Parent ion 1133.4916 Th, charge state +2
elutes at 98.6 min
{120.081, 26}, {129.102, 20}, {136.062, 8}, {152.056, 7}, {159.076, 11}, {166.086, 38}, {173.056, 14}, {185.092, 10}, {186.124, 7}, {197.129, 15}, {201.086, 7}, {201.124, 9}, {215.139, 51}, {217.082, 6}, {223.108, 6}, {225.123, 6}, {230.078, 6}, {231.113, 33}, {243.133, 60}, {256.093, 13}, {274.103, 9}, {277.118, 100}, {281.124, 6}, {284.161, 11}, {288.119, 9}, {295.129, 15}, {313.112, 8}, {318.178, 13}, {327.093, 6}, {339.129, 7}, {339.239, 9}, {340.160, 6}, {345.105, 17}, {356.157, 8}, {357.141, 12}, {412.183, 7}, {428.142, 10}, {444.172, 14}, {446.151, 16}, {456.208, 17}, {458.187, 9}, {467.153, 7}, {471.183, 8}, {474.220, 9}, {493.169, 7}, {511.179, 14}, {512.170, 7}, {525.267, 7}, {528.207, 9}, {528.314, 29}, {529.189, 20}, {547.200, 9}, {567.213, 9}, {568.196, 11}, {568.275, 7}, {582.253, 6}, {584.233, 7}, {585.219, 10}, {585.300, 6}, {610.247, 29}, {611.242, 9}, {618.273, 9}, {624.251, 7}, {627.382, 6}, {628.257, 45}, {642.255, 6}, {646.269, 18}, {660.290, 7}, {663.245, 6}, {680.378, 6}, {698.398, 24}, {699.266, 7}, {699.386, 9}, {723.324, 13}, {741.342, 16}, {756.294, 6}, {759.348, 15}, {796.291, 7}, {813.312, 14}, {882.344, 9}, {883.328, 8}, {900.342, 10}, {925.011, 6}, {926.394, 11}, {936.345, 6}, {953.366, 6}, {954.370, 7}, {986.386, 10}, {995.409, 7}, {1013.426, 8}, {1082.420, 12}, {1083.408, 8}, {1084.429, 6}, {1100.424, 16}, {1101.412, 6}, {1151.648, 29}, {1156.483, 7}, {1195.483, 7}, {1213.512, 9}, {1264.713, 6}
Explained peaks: 120.081 [F immonium], 166.086 [y1], 173.056 [b2], 230.078 [b3], 256.093 [internal-GDT-H2O], 274.103 [internal-GDT], 277.118 [y2-H2O], 288.119 [internal-SAE], 295.129 [y2], 327.093 [b4-H2O], 345.105 [b4], 356.157 [internal-PSGN], 428.142 [b5-H2O], 446.151 [b5], 471.183 [internal-PSGND], 528.207 [internal-PSGNDG], 529.189 [b6-H2O], 547.200 [b6], 618.273 [a7], 628.257 [b7-H2O], 646.269 [b7], 741.342 [b8-H2O], 759.348 [b8]
Suggested sequence: GDGDTTVIGGPSGNDGGNSAEIEF
Chance of being right: 0.90
Alternatives: none found
Theoretical neutral mass: 2264.9669 Da
Precursor error: +0.8 ppm
Matched intensity: 34%
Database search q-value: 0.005
Measured neutral mass: 2264.969 Da
Peptide ends: one end was not made by the enzyme
Order not fixed by the main ion series: G1-D2, G9-I22

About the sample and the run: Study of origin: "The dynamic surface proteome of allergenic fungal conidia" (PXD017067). Conditions of this sample: strain: CEA10; material: resting conidia. Peptides were produced with trypsin as the protease. Run on Q Exactive.